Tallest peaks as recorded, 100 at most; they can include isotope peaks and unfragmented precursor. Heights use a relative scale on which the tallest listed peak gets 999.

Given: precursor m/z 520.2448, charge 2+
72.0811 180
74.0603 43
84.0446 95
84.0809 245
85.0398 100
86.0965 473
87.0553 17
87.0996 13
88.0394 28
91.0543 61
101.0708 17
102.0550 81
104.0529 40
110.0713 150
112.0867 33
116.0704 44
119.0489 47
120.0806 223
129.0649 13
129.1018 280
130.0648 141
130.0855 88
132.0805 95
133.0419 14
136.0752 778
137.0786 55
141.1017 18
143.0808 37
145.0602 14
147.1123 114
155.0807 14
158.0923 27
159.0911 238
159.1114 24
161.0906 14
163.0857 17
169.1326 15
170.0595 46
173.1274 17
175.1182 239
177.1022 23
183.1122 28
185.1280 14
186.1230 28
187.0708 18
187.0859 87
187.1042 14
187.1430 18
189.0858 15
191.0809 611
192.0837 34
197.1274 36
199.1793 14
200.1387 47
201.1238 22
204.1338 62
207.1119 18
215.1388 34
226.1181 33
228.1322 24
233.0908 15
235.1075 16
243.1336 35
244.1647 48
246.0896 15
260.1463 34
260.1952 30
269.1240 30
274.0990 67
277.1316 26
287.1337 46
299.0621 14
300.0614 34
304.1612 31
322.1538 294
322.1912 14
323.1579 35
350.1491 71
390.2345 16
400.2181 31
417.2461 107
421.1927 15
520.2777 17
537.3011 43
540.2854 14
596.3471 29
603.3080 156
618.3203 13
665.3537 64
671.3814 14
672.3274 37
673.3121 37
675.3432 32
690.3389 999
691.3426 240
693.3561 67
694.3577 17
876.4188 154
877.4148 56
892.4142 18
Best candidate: YWSGELER
Confidence: 0.99
Precursor mass error: -1.9 ppm; Share of listed intensity explained: 53%; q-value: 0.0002; Order not shown by the fragments: G4-E5
Marked peaks:
- y1, 175.1182
- y2, 304.1612
- y3, 417.2461
- y5, 603.3080
- y6, 690.3389
- y7, 876.4188
- b2, 350.1491
- y1-NH3, 158.0923
- y2-NH3, 287.1337
- y3-NH3, 400.2181
- y6-H2O, 672.3274
- y6-NH3, 673.3121
- a2, 322.1538
- int SG, 145.0602
- int GE, 187.0708
- int EL-CO, 215.1388
- int EL, 243.1336
- Imm-E-H2O, 84.0446
- Imm-L/I, 86.0965
- Imm-E, 102.0550
- Imm-R-NH3, 112.0867
- Imm-Y, 136.0752
- Imm-W, 159.0911
- Imm-L/I isotope, 87.0996
- Imm-Y isotope, 137.0786
- a2 isotope, 323.1579
- y6 isotope, 691.3426
- y7 isotope, 877.4148

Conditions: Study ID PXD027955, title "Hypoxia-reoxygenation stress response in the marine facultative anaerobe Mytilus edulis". The sample derives from Mytilus edulis. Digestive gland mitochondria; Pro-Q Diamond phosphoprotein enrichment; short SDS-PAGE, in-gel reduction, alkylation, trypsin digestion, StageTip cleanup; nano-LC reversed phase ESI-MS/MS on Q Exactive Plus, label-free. The sample: material: digestive gland mitochondria; extract: phosphoprotein enrichment; treatment: normoxic control. The sample was digested using trypsin.